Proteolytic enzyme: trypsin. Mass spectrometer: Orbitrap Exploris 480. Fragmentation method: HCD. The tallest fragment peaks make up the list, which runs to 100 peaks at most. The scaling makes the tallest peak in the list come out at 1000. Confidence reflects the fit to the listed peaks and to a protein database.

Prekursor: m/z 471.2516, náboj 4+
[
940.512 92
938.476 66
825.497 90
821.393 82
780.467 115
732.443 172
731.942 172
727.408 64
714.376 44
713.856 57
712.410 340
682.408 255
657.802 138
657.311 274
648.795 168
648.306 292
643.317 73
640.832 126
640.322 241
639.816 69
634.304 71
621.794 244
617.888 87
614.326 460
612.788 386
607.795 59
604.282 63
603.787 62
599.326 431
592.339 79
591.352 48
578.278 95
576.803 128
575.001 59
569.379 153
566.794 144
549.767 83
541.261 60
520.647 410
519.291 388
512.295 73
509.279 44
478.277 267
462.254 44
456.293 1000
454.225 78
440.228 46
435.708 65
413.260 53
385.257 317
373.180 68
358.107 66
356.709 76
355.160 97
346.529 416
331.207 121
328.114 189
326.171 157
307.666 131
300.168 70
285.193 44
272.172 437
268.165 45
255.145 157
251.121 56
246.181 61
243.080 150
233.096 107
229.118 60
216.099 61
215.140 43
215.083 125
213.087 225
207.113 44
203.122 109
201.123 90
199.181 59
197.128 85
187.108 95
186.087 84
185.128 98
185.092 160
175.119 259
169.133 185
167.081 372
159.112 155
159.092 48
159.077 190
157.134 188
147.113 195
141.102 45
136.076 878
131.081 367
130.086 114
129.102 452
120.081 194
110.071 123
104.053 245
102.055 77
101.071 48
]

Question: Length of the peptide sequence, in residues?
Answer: It has 17 residues.

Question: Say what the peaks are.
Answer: [(175.12, "y_1 +R"), (272.17, "y_2 +P"), (385.26, "y_3 +L"), (456.29, "y_4 +A"), (569.38, "y_5 +L"), (285.19, "y_5^2"), (435.71, "b_7^2"), (549.77, "b_9^2 +LN[Deamidated]"), (578.28, "b_10^2 +G"), (621.79, "b_11^2 +S"), (657.31, "b_12^2 +A"), (713.86, "b_13^2 +L"), (255.15, "y_2-NH3"), (612.79, "b_11-H2O^2"), (648.31, "b_12-H2O^2"), (648.80, "b_12-NH3^2"), (216.10, "int(GSA)"), (102.06, "Imm-E"), (110.07, "Imm-H")]

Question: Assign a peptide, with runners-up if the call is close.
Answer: KTELC[Carbamidomethyl]HTLN[Deamidated]GSALALPR
Estimated confidence: fairly high

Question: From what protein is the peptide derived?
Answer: Serine--tRNA ligase (BT_4312, Q89ZR4, Bacteroides thetaiotaomicron), residues 377 to 393 (shared; other genes: 7).

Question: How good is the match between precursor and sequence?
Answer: Compared with the calculated m/z (471.2517), the error amounts to -0.3 ppm.

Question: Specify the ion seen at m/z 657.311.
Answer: At m/z 657.311: b_12^2, corresponding to the first 12 residues (KTELCHTLNGSA), charge 2+.